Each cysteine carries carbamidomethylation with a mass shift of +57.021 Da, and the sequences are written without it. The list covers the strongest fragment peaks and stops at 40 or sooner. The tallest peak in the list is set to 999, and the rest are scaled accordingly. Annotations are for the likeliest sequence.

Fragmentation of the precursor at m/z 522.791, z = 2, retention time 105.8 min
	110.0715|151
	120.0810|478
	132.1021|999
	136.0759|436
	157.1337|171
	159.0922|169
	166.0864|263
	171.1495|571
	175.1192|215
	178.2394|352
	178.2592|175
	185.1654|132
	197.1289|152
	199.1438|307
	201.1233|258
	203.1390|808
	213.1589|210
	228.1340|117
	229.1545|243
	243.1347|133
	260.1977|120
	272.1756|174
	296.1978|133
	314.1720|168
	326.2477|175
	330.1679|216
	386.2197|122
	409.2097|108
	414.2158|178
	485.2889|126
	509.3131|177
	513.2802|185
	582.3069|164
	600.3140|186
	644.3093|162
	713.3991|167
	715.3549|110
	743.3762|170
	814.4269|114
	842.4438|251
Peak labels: 132.10 -> y1, 203.14 -> y2, 171.15 -> a2, 199.14 -> b2, 201.12 -> int(SL), 842.44 -> b8, 330.17 -> int(SLE), 600.31 -> b6, 513.28 -> b5, 414.22 -> int(VAGW), 159.09 -> imm W, 314.17 -> y3-H2O, 713.40 -> b7, 582.31 -> b6-H2O, 243.13 -> int(LE), 485.29 -> a5, 228.13 -> int(VAG)
Peptide: VVAGWSLEAL
Confidence in the match: 0.99
Modified residues: none
Molecular formula: C49H77N11O14
Share of listed intensity explained: 52%
Cleavages seen: 6 of 9
Neutral mass: 1043.567 Da
Cleavage: one end was not made by the enzyme
Order not shown by the fragments: A3-W5

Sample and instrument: Sample from Moorella thermoacetica ATCC 39073. Experimental condition: strain: ATCC 39073. Protease used: trypsin. Peptides were fragmented with HCD and the spectra were recorded on Orbitrap Fusion Lumos.